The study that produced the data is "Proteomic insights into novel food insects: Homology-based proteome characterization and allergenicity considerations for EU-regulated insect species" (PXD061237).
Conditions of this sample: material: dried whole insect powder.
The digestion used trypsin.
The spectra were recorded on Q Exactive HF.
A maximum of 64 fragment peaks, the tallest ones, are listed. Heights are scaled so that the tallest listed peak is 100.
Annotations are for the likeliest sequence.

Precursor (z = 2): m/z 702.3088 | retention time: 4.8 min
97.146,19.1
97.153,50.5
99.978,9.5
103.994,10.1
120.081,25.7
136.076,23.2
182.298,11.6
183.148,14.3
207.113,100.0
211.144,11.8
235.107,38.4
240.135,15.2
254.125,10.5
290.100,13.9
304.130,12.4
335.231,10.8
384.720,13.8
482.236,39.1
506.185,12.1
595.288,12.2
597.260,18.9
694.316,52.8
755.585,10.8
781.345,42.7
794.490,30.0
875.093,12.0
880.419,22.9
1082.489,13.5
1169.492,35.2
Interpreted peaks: y(4) 482.236; y(5) 597.260; y(6) 694.316; y(7) 781.345; y(8) 880.419; y(10) 1082.489; y(11) 1169.492; b(2) 235.107; b(3)-H2O 304.130; b(5)-H2O 506.185; a(2) 207.113; int SSD 290.100; imm(F) 120.081; imm(Y) 136.076
Sequences that fit: {"SFSSDVSPDGSYR": "99%"}
Mods: none | Calculated monoisotopic mass: 1402.6001 Da | Precursor error: +2.1 ppm | Share of listed intensity explained: 65% | Protein: Pupal cuticle protein Edg-78E (HERILL_LOCUS13156, A0A7R8V1D0) | Stretches of unproven order: S1-F2, S4-D5, G10-R13